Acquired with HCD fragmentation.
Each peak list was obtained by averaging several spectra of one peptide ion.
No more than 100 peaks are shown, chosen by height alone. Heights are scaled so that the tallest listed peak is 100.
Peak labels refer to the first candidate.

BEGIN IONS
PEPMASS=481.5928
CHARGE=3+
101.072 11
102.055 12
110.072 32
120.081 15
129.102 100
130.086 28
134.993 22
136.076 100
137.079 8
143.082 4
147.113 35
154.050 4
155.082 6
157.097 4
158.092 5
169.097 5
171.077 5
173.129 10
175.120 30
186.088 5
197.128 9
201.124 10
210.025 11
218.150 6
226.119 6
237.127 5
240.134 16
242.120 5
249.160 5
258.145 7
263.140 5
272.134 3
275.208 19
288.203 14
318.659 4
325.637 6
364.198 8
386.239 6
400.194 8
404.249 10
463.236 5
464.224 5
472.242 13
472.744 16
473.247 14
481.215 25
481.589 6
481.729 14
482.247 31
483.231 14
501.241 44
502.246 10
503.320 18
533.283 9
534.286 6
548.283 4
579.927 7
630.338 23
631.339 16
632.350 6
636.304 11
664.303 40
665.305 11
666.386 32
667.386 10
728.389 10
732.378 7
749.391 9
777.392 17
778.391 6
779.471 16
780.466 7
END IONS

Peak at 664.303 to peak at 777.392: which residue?
The gap is 113.089, which matches leucine or isoleucine (L/I), residue mass 113.084.

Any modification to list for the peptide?
No, nothing to report.

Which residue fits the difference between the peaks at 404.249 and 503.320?
The difference is 99.071, which corresponds to valine (V), residue mass 99.068.

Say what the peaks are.
147.11 y1+ +K, 275.21 y2+ +K, 404.25 y3+ +E, 503.32 y4+ +V, 666.39 y5+ +Y, 779.47 y6+ +L, 272.13 b2+ +RD, 400.19 b3+ +Q, 501.24 b4+ +T, 664.30 b5+ +Y, 777.39 b6+ +L, 129.10 y1-H2O+, 130.09 y1-NH3+, 386.24 y3-H2O+, 483.23 b4-H2O+, 242.12 b4-H2O++, 473.25 a4+, 636.30 a5+, 749.39 a6+, 481.59 parent+++, 240.13 EK-H2O internal, 258.15 EK internal, 263.14 YV internal, 101.07 imm(Q), 102.06 imm(E), 136.08 imm(Y), 137.08 imm(Y) isotope, 502.25 b4+ isotope, 665.31 b5+ isotope, 667.39 y5+ isotope, 778.39 b6+ isotope, 780.47 y6+ isotope

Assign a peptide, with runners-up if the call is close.
RDQTYLYVEKK (prob. 99%)

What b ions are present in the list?
b2, b3, b4, b5 and b6.